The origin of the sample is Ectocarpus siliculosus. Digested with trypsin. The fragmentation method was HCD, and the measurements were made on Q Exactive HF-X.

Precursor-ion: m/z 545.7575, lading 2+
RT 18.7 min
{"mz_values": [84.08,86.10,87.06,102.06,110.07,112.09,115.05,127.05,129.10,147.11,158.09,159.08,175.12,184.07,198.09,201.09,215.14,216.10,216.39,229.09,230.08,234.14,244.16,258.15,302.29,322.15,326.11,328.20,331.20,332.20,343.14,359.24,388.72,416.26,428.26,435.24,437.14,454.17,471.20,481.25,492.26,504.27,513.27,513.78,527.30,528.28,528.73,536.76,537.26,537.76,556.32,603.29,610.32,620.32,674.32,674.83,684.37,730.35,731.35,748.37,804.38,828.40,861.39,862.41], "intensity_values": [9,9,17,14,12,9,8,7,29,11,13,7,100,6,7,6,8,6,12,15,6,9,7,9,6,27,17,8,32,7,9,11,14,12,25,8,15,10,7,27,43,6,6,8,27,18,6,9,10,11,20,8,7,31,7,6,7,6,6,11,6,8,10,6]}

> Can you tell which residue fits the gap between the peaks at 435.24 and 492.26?
The interval measures 57.02 and matches glycine (G), residue mass 57.02.

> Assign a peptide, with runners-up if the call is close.
1. GGNNQQGIM[+15.9949]R (0.99)

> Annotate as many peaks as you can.
175.12: y1+
322.15: y2+
435.24: y3+
492.26: y4+
620.32: y5+
748.37: y6+
862.41: y7+
115.05: b2+
229.09: b3+
343.14: b4+
471.20: b5+
158.09: y1-NH3+
258.15: y2-CH4SO+
428.26: y4-CH4SO+
556.32: y5-CH4SO+
603.29: y5-NH3+
731.35: y6-NH3+
326.11: b4-NH3+
454.17: b5-NH3+
87.06: a2+
86.10: imm L/I
112.09: imm R-NH3